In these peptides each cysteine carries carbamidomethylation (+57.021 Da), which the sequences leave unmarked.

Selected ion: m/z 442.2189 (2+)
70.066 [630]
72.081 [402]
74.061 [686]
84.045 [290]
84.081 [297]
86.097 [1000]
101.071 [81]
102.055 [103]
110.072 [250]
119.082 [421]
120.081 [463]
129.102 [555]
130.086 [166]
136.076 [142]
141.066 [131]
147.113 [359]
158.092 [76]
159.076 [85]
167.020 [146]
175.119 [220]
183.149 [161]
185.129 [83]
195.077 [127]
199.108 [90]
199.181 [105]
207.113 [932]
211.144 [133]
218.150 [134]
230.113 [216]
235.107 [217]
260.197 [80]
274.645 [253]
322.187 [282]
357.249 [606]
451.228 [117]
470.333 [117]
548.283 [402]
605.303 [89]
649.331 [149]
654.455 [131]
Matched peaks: 175.119 -> y(1), 322.187 -> y(2), 451.228 -> y(3), 548.283 -> y(4), 274.645 -> y(4)^2+, 649.331 -> y(5), 235.107 -> b(2), 158.092 -> y(1)-NH3, 207.113 -> a(2), 70.066 -> immonium P, 74.061 -> immonium T, 84.045 -> immonium E-H2O, 102.055 -> immonium E, 120.081 -> immonium F
Possible sequences:
1. SFTPEFR	99%
PTMs: none
Calculated mass: 882.4236 Da
Share of listed intensity explained: 44%
Cleavages seen: 5 of 6
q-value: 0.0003

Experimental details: Protease for the digest: trypsin. Recorded with HCD fragmentation (instrument: Q Exactive).